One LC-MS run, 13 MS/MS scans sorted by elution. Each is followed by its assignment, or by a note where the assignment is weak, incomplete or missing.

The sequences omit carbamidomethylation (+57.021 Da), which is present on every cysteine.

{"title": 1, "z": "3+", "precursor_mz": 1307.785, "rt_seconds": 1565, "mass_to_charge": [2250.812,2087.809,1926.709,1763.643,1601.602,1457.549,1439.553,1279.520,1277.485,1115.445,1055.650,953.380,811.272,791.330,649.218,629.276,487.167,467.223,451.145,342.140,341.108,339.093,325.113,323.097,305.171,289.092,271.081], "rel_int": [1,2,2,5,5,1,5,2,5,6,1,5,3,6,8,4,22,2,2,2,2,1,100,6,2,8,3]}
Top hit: no reliable match

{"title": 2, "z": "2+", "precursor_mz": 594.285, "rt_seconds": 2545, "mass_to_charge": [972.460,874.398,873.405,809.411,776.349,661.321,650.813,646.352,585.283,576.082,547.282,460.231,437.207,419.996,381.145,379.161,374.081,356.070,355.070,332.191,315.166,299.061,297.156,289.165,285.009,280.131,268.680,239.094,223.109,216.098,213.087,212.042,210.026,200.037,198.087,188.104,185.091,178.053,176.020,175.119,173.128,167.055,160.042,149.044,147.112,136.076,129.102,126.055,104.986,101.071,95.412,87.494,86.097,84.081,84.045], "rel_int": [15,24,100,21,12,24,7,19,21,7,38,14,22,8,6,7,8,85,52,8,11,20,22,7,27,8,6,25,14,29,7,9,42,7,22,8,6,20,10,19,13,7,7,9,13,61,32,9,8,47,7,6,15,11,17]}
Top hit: QSVPDGSNVER - 80%
Fragment assignments:
873.405 → y8
101.071 → a1
216.098 → b2
661.321 → y6
198.087 → b2-H2O
297.156 → b3-H2O
437.207 → y8(2+)
585.283 → p-H2O(2+)
175.119 → y1
84.045 → imm(E-H2O)
972.460 → y9
776.349 → y7
315.166 → b3
188.104 → a2

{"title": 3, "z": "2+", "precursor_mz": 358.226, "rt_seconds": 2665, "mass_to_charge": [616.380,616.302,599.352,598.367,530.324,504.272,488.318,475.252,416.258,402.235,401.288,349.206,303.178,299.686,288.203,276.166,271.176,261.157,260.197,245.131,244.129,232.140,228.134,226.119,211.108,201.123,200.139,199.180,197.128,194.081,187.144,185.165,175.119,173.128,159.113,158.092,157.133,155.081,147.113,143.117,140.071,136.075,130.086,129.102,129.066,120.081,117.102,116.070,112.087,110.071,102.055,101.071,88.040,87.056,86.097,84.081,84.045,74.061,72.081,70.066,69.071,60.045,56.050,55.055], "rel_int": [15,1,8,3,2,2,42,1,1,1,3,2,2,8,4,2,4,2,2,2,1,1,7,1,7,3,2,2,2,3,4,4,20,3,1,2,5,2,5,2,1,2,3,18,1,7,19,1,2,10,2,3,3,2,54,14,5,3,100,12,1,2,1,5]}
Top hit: LGGSIIR - 25%; alternatively AVGSLIR - 10%
Fragment assignments (top candidate):
86.097 → imm(L/I)
488.318 → y4
175.119 → y1
228.134 → b3
288.203 → y2
271.176 → y2-NH3
401.288 → y3
200.139 → a3
143.117 → a2
158.092 → y1-NH3
60.045 → imm(S)
112.087 → imm(R-NH3)

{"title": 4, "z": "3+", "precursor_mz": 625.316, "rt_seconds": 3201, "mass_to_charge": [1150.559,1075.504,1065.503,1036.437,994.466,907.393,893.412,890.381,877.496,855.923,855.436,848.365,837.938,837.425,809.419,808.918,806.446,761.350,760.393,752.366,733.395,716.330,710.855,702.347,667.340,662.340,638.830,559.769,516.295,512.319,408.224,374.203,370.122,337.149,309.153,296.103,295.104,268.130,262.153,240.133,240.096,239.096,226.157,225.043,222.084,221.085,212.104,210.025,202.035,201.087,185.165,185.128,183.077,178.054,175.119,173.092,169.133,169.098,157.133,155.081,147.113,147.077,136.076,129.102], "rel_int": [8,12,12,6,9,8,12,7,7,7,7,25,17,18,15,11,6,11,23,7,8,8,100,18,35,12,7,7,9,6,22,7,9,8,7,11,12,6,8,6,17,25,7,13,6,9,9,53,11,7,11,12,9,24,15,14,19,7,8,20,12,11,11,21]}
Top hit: unassigned

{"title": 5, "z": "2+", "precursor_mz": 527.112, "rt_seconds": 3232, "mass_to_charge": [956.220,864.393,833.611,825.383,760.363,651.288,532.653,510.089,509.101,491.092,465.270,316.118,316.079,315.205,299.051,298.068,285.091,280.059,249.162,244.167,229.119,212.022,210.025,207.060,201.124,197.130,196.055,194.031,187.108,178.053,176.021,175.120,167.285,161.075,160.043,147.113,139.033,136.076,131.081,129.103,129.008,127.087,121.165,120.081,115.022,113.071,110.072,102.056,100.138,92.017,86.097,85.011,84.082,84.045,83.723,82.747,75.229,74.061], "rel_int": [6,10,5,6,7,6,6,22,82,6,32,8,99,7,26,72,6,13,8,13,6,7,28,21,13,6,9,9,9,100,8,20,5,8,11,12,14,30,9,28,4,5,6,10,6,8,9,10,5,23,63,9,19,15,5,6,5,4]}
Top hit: unidentified

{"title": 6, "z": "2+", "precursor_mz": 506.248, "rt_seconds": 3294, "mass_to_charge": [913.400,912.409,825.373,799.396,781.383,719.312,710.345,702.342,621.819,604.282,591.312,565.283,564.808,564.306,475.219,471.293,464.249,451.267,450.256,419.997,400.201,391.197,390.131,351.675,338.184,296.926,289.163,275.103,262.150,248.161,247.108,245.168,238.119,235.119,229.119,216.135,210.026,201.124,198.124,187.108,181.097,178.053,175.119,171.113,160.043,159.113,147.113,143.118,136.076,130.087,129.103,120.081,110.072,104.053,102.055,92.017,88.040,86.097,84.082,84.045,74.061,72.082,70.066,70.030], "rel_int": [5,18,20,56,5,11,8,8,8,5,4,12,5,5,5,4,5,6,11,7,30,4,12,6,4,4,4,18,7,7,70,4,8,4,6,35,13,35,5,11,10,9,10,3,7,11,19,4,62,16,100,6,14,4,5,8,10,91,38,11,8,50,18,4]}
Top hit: not identified

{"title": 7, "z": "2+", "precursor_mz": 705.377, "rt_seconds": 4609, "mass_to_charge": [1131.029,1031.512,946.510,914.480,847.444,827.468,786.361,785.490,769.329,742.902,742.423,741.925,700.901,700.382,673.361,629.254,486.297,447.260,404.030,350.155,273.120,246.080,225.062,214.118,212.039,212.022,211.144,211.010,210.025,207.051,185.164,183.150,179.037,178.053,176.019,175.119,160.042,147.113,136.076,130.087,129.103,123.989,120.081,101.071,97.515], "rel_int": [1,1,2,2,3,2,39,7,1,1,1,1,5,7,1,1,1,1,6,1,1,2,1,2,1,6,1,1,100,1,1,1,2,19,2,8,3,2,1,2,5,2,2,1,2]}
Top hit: unknown

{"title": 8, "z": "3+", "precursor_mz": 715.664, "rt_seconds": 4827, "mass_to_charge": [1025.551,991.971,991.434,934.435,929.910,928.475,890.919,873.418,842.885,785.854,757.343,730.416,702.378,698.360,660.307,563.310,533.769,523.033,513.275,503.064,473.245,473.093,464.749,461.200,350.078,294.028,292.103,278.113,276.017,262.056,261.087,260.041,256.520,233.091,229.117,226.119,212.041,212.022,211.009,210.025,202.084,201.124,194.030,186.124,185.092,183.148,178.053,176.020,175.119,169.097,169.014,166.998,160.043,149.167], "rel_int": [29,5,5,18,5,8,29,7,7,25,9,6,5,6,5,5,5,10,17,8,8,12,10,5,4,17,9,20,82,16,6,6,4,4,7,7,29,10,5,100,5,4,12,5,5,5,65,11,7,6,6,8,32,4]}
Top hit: YNSPIGYNRGDSAYNPSNR - 90%
Mods: none; Theoretical neutral mass: 2143.9671 Da; Intensity explained: 16%
Fragment assignments:
890.919 → y16(2+)
785.854 → y14(2+)
278.113 → b2
934.435 → y17(2+)
757.343 → y13(2+)
473.245 → y4
175.119 → y1
261.087 → b2-NH3

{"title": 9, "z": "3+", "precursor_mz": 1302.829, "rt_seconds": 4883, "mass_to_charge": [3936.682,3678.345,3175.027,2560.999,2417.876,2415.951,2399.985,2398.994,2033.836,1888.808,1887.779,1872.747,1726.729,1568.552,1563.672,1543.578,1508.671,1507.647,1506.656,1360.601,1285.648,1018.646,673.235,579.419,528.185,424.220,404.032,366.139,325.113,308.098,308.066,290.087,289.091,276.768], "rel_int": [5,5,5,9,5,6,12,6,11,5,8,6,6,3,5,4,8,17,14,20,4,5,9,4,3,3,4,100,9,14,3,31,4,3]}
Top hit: not identified

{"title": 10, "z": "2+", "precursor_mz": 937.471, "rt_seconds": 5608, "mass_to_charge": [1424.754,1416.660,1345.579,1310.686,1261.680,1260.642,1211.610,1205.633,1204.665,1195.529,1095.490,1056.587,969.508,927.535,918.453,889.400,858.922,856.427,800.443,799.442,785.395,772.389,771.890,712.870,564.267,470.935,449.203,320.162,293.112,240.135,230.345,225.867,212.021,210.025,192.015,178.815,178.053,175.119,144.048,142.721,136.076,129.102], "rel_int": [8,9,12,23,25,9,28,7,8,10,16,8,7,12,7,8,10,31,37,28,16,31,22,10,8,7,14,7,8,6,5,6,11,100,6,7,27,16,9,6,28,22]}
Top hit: YVDSVVGGQIAPDNNIGR - 90%
Mods: none; Theoretical neutral mass: 1872.9330 Da; Intensity explained: 23%
Fragment assignments:
856.427 → y8
136.076 → imm(Y)
1211.610 → y12
1310.686 → y13
175.119 → y1
785.395 → y7
564.267 → b5
969.508 → y9
Probably mixed in: GVYEYGFEKPSAIQQR (2+, m/z 936.47): b3 320.162, b4 449.203, y7 799.442, y8 927.535

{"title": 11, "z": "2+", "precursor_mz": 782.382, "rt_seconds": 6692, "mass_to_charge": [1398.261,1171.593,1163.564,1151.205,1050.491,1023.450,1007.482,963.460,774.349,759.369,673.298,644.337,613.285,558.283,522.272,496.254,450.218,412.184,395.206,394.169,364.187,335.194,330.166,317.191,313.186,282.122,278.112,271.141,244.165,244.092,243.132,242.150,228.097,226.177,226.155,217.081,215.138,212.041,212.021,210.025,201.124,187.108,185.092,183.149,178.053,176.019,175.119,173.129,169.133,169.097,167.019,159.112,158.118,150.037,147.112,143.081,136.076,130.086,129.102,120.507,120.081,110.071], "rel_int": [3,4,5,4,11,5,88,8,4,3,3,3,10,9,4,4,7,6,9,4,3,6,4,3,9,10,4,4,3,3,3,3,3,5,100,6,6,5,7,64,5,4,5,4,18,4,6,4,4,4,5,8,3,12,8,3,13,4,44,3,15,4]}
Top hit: no confident match

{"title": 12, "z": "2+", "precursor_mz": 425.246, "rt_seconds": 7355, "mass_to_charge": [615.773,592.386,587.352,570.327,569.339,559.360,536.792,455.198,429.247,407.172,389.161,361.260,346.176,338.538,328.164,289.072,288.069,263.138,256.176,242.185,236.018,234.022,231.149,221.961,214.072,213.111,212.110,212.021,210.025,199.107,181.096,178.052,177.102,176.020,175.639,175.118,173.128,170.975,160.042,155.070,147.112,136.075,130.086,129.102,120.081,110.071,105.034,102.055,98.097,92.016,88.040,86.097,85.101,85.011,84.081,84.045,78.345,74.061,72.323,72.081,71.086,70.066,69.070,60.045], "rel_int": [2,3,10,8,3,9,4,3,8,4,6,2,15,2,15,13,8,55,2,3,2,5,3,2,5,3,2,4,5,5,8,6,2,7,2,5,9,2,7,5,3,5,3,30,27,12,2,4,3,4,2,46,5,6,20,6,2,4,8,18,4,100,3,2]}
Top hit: unidentified

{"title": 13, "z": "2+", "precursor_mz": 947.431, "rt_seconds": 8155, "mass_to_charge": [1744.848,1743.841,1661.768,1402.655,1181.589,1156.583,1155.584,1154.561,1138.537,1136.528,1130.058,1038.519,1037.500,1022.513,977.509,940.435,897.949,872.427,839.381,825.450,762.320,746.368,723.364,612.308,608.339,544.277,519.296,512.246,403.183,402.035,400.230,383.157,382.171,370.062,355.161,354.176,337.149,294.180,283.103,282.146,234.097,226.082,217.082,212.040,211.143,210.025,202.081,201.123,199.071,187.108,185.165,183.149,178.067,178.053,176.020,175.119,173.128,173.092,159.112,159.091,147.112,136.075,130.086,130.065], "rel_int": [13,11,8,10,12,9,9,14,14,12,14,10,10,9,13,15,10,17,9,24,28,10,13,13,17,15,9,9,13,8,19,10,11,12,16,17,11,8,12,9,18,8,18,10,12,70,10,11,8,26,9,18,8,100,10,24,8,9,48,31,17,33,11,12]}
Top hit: none found

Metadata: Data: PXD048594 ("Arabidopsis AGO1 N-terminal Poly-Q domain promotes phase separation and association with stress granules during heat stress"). The specimen is from Arabidopsis thaliana. Experimental condition: material: seedlings, GFP immunoprecipitate. Proteolysis was carried out with trypsin. The mass spectrometer was Q Exactive Plus.